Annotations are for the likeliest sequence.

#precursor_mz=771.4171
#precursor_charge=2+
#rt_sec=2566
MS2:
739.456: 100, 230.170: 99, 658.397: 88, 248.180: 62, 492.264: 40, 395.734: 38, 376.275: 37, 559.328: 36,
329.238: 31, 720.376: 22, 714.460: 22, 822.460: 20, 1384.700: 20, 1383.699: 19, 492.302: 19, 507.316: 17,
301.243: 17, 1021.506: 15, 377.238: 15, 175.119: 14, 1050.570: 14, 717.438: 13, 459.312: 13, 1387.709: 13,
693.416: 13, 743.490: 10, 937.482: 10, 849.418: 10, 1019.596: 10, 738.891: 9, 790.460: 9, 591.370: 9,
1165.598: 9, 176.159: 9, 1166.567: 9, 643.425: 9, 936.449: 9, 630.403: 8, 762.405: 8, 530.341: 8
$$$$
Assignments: y1 (376.275), y2 (507.316), y4 (693.416), y5 (822.460), y6 (937.482), y7 (1050.570), y8 (1165.598), b1 (377.238), b2 (492.264), b4 (720.376), b5 (849.418), b6 (936.449), b8 (1166.567), prec-H2O^2 (762.405), whole tag (230.170)
Candidate: (+229.16)-FDIDESVMK(+229.16)
Assignment confidence: 0.99
PTMs: a TMT 6/10/11-plex tag on the N-terminus and a TMT 6/10/11-plex tag on K9
Molecular formula: C63[13C]8H114N12[15N]2O21S
Error: -1.1 ppm
Share of listed intensity explained: 35%
Residues the ladder does not order: none

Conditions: Sample from Oceanidesulfovibrio marinus. The protease here was trypsin. Fragmentation by HCD; spectra measured on Q Exactive Plus.